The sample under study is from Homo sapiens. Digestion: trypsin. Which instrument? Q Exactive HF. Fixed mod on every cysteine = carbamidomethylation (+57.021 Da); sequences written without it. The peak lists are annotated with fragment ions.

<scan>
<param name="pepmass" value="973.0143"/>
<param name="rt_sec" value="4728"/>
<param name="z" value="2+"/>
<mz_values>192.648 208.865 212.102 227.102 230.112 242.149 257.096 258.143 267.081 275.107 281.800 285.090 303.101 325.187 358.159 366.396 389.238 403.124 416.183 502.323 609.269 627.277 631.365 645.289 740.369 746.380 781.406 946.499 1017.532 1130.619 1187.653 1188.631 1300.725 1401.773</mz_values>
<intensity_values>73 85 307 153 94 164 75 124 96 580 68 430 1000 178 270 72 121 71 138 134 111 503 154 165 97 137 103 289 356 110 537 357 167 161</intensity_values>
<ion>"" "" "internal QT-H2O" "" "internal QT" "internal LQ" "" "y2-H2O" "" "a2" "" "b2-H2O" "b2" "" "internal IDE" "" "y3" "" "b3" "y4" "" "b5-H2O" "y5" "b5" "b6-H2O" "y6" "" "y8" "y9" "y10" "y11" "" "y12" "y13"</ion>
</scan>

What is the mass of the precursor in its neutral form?
M = (m/z − 1.00728) × 2 = 1944.014 Da.

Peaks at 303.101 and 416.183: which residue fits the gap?
The spacing of 113.082 matches leucine or isoleucine (L/I), whose residue mass is 113.084.

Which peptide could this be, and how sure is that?
  (+26)-EM(ox)LQTLGLASIDELIEK 90%

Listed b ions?
b2, b3 and b5.

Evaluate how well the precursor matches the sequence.
The calculated m/z comes out at 973.0135, for an error of +0.8 ppm.